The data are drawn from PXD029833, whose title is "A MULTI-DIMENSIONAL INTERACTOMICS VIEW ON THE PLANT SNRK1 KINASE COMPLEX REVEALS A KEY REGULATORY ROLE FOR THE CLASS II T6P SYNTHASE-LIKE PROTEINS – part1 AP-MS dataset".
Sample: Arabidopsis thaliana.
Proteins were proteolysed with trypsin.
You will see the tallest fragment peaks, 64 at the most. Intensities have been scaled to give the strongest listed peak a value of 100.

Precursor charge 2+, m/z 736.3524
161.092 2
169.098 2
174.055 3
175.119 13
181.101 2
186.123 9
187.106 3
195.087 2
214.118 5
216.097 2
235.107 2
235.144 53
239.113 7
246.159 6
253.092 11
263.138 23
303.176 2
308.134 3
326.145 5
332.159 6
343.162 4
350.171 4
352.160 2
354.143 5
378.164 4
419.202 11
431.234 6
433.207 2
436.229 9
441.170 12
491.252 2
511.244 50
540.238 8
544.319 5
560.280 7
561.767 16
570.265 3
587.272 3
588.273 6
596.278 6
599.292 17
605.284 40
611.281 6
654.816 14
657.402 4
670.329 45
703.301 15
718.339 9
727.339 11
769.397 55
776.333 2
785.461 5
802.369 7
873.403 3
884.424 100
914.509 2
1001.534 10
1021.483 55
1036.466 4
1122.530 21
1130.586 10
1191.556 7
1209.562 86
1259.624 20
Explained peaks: 175.119 [y1 +R], 246.159 [y2 +A], 436.229 [y3 +W[Trp->Kynurenin]], 599.292 [y4 +Y], 670.329 [y5 +A], 769.397 [y6 +V], 884.424 [y7 +D], 1021.483 [y8 +H], 511.244 [y8++], 1122.530 [y9 +T], 561.767 [y9++], 1209.562 [y10 +S], 605.284 [y10++], 654.816 [y11++ +V], 263.138 [b2 +YV], 350.171 [b3 +S], 588.273 [b5 +TH], 703.301 [b6 +D], 802.369 [b7 +V], 873.403 [b8 +A], 1036.466 [b9 +Y], 419.202 [y3-NH3], 1191.556 [y10-H2O], 596.278 [y10-H2O++], 332.159 [b3-H2O], 433.207 [b4-H2O], 570.265 [b5-H2O], 235.144 [a2], 560.280 [a5], 727.339 [precursor-H2O++], 169.098 [int VS-H2O], 187.106 [int VS], 235.107 [int AY], 239.113 [int TH], 253.092 [int HD], 308.134 [int STH-H2O], 326.145 [int STH], 352.160 [int HDV], 354.143 [int YW[Trp->Kynurenin]], 441.170 [int STHD]
ID: YVSTHDVAYW[Trp->Kynurenin]AR
Match probability: 90%
Modifications: oxidation to kynurenine on W10; Elemental formula: C67H94N18O20; Intensity explained: 86%; Backbone bonds with an ion: 11 of 11; Protein match: Alpha,alpha-trehalose-phosphate synthase [UDP-forming] 5 (TPS5, O23617); Protein positions: 527-538; Precursor neutral mass: 1470.690 Da; Residues whose order the peaks leave open: none